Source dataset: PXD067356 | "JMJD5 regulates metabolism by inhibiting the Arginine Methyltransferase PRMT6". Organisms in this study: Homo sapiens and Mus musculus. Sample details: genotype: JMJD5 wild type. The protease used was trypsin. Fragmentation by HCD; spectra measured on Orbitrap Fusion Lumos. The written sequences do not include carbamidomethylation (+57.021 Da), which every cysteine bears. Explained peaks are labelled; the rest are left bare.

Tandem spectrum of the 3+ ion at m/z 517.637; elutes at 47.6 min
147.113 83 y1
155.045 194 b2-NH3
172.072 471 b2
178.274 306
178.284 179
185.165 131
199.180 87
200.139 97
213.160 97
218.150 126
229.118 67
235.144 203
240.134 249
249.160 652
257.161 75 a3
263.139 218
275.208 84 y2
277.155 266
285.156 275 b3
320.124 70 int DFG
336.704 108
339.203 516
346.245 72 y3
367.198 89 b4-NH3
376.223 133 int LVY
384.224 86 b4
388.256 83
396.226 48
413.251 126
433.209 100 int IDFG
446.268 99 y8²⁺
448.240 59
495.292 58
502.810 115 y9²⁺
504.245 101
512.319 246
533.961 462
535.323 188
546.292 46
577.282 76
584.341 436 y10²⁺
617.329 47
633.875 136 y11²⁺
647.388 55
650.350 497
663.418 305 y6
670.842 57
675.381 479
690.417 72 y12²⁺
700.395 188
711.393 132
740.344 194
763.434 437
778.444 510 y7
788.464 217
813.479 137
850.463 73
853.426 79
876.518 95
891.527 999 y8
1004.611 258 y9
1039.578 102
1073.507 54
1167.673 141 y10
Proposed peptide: GNLVYIIDFGLAKK, 0.99
Chemical formula: C74H119N17O19
Calculated monoisotopic mass: 1549.8868 Da
Matched intensity: 39%
Bond coverage: 10 of 13
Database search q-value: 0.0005
Neutral mass: 1549.889 Da
Order taken from the database: G1-N2, F9-L11